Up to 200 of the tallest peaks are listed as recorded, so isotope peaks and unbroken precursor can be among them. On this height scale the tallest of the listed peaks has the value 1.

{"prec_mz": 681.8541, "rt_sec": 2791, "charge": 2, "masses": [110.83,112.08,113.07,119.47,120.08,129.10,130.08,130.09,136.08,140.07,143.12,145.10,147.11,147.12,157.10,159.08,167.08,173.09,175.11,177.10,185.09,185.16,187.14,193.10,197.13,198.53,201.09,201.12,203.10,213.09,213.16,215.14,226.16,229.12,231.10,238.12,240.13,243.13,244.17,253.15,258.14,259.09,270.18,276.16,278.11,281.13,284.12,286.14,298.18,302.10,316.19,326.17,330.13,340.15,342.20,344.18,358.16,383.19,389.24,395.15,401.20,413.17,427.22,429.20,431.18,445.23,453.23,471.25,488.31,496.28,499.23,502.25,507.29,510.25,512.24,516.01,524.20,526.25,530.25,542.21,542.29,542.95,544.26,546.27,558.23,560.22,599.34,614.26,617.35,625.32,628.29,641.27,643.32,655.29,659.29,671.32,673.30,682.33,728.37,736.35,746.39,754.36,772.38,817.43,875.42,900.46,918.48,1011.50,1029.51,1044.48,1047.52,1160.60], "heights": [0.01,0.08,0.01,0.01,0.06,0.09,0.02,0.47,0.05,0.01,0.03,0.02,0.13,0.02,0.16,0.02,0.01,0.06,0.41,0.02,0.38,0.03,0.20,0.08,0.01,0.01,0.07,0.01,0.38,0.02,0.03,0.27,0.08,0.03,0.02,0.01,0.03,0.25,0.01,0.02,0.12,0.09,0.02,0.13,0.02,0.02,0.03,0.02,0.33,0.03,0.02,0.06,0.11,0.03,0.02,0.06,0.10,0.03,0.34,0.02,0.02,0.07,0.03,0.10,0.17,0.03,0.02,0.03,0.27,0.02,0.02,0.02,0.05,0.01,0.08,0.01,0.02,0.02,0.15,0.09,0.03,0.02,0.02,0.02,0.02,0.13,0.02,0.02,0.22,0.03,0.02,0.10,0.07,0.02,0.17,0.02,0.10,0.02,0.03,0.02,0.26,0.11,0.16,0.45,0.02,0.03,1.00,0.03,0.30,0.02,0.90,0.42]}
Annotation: y1 = 147.11 | y2 = 276.16 | y3 = 389.24 | y4 = 488.31 | y5 = 617.35 | y6 = 746.39 | y7 = 817.43 | y8 = 918.48 | y9 = 1047.52 | y10 = 1160.60 | b2 = 203.10 | b3 = 316.19 | b4 = 445.23 | b5 = 546.27 | y1-H2O = 129.10 | y1-NH3 = 130.09 | y2-H2O = 258.14 | y5-H2O = 599.34 | y8-H2O = 900.46 | y9-H2O = 1029.51 | b2-H2O = 185.09 | b3-H2O = 298.18 | b4-H2O = 427.22 | a2 = 175.11 | int(TA-CO) = 145.10 | int(TA) = 173.09 | int(VL-CO) = 185.16 | int(TI-CO) = 187.14 | int(TI-H2O) = 197.13 | int(AE) = 201.09 | int(EV-CO) = 201.12 | int(ET-H2O) = 213.09 | int(VL) = 213.16 | int(TI) = 215.14 | int(EV) = 229.12 | int(ET) = 231.10 | int(IE) = 243.13 | int(EE) = 259.09 | int(TIE-H2O) = 326.17 | int(AEE) = 330.13 | int(EEV-H2O) = 340.15 | int(EVL) = 342.20 | int(TIE) = 344.18 | int(EEV) = 358.16 | int(AEEV) = 429.20 | int(ETAE) = 431.18 | int(EEVL) = 471.25
Ranked matches: {"TTIETAEEVLEK": 0.99}
PTMs: none
Molecular formula: C58H99N13O24
Precursor error: +0.8 ppm
Explained intensity: 76%
Protein match: Inorganic pyrophosphatase (100578006, A0A7M7G919)
Location: 298-309
Neutral mass: 1361.694 Da
Order not fixed by the main ion series: none

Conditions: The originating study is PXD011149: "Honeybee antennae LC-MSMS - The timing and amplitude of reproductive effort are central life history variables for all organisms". The origin of the sample is Apis mellifera. The digestion used trypsin. What were the spectra measured on? Q Exactive.